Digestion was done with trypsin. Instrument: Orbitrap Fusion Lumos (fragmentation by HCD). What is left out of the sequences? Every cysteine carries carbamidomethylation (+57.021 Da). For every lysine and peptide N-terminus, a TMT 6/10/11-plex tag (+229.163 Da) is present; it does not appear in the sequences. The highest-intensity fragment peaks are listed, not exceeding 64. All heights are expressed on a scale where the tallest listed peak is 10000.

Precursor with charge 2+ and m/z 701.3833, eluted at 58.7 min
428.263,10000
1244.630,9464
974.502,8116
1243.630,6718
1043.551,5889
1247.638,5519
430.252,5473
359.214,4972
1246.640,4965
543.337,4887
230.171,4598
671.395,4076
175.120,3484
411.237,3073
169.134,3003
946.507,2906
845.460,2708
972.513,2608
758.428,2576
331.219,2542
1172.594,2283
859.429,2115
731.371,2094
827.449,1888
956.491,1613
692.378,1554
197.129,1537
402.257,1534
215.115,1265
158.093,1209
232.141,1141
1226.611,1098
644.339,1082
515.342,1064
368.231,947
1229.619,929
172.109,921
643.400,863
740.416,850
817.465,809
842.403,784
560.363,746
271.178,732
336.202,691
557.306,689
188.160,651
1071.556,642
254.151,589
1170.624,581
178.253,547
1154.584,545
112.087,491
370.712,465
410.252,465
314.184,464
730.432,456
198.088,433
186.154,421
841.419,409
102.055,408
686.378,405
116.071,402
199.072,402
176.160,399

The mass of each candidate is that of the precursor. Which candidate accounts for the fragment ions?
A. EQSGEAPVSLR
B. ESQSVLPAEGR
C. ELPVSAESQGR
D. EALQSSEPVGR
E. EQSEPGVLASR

Candidate D, EALQSSEPVGR.

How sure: 99%
Peak annotations: 175.120 is y1, 232.141 is y2, 428.263 is y4, 557.306 is y5, 644.339 is y6, 731.371 is y7, 859.429 is y8, 972.513 is y9, 1043.551 is y10, 359.214 is b1, 430.252 is b2, 543.337 is b3, 671.395 is b4, 758.428 is b5, 845.460 is b6, 974.502 is b7, 1071.556 is b8, 1170.624 is b9, 158.093 is y1-NH3, 215.115 is y2-NH3, 314.184 is y3-NH3, 410.252 is y4-H2O, 411.237 is y4-NH3, 841.419 is y8-H2O, 842.403 is y8-NH3, 740.416 is b5-H2O, 827.449 is b6-H2O, 956.491 is b7-H2O, 331.219 is a1, 402.257 is a2, 515.342 is a3, 643.400 is a4, 730.432 is a5, 817.465 is a6, 946.507 is a7, 692.378 is precursor-H2O^2, 169.134 is int. PV-CO, 197.129 is int. PV, 254.151 is int. PVG, 102.055 is Imm-E, 112.087 is Imm-R-NH3, 230.171 is tag ion